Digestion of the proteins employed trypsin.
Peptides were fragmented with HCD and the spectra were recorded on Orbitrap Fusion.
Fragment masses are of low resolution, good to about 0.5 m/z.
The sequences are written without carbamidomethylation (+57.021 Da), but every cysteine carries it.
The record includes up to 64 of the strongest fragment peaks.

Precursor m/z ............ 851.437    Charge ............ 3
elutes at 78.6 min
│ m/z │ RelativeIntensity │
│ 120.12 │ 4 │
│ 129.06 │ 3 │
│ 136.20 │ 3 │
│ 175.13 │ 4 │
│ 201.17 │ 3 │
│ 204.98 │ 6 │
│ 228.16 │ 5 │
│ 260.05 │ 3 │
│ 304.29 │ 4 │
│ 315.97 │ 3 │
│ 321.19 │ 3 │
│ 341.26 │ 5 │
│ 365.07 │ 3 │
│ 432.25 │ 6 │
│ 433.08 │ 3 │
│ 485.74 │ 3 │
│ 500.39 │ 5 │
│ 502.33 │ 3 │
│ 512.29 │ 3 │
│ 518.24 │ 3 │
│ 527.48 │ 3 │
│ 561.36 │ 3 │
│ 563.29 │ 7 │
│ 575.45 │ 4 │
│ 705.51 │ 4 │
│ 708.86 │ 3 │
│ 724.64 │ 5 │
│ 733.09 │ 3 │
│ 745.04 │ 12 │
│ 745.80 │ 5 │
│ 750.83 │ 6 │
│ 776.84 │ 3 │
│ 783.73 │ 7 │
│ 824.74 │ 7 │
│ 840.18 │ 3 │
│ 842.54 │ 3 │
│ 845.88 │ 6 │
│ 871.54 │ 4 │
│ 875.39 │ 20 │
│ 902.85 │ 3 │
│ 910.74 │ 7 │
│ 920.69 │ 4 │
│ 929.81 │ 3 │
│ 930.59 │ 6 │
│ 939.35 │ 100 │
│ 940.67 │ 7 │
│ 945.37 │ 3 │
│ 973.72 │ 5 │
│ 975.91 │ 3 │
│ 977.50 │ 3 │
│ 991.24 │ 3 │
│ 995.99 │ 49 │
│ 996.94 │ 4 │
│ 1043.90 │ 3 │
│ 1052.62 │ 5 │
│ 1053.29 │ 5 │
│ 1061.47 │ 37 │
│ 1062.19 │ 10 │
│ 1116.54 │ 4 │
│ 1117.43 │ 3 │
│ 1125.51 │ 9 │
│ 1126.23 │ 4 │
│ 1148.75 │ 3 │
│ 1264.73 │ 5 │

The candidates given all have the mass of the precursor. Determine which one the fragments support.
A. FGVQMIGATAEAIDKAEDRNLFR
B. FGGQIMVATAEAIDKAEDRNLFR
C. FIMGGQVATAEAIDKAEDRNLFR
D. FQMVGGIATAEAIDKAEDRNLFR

A - FGVQMIGATAEAIDKAEDRNLFR.

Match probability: 0.99
Identified fragments:
* 175.13 = y1
* 204.98 = b2
* 432.25 = b4
* 563.29 = b5
* 705.51 = y5
* 724.64 = y12^2
* 875.39 = y15^2
* 939.35 = y17^2
* 995.99 = y18^2
* 1061.47 = y19^2
* 1125.51 = y20^2
* 1148.75 = y9